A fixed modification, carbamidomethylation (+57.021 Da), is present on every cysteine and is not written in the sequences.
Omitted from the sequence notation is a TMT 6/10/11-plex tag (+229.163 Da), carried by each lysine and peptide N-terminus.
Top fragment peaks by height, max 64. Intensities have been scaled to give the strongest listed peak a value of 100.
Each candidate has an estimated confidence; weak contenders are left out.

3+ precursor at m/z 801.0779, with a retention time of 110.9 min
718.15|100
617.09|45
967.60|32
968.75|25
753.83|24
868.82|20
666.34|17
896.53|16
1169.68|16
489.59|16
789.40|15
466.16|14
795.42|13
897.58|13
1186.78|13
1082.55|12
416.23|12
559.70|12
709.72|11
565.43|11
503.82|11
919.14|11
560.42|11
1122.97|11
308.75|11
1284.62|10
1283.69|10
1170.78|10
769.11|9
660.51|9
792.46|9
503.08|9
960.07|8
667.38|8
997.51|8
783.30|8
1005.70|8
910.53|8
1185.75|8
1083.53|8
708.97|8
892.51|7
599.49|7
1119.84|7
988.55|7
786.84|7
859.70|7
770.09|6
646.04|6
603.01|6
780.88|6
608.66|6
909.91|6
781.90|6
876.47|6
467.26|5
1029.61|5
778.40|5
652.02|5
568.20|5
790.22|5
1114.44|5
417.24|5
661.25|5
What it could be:
1. DRDLYLLNSDATETVGSFR | high, 99%
Mods: only the fixed ones
Molecular formula: C101[13C]4H166N27[15N]O36
Monoisotopic mass: 2400.2124 Da
Precursor error: -0.2 ppm
Intensity explained: 55%
Organism: Paratrimastix pyriformis
Measured neutral mass: 2400.212 Da
Order not shown by the fragments: D1-D3, L4-Y5, T12-E13, G16-F18
Matched peaks:
718.15|100 [b10(2+)]
617.09|45 [b8(2+)]
967.60|32 [y9]
968.75|25 [unassigned]
753.83|24 [b11(2+)]
868.82|20 [b13(2+)]
666.34|17 [y6]
896.53|16 [y8]
1169.68|16 [y11]
489.59|16 [unassigned]
789.40|15 [unassigned]
466.16|14 [y4]
795.42|13 [unassigned]
897.58|13 [unassigned]
1186.78|13 [unassigned]
1082.55|12 [y10]
416.23|12 [unassigned]
559.70|12 [unassigned]
709.72|11 [unassigned]
565.43|11 [y5]
503.82|11 [unassigned]
919.14|11 [b14(2+)]
560.42|11 [unassigned]
1122.97|11 [unassigned]
308.75|11 [b3(2+)]
1284.62|10 [unassigned]
1283.69|10 [y12]
1170.78|10 [y11 M+1]
769.11|9 [unassigned]
660.51|9 [b9(2+)]
792.46|9 [unassigned]
503.08|9 [unassigned]
960.07|8 [unassigned]
667.38|8 [y6 M+1]
997.51|8 [unassigned]
783.30|8 [unassigned]
1005.70|8 [b6]
910.53|8 [unassigned]
1185.75|8 [unassigned]
1083.53|8 [y10 M+1]
708.97|8 [b10-H2O(2+)]
892.51|7 [b5]
599.49|7 [b3-NH3]
1119.84|7 [unassigned]
988.55|7 [unassigned]
786.84|7 [unassigned]
859.70|7 [unassigned]
770.09|6 [unassigned]
646.04|6 [unassigned]
603.01|6 [unassigned]
780.88|6 [unassigned]
608.66|6 [unassigned]
909.91|6 [unassigned]
781.90|6 [unassigned]
876.47|6 [unassigned]
467.26|5 [y4 M+1]
1029.61|5 [unassigned]
778.40|5 [y7-NH3]
652.02|5 [unassigned]
568.20|5 [unassigned]
790.22|5 [unassigned]
1114.44|5 [b18(2+)]
417.24|5 [unassigned]
661.25|5 [unassigned]

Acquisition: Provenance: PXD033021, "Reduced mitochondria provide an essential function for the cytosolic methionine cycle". This one is from Paratrimastix pyriformis. Experimental condition: material: cells; tmt channels: differential centrifugation subcellular fractions (LOPIT). Peptides were produced with trypsin as the protease. Spectra from Orbitrap Fusion, fragmentation method CID. MS2 resolution: low (0.5 m/z tolerance).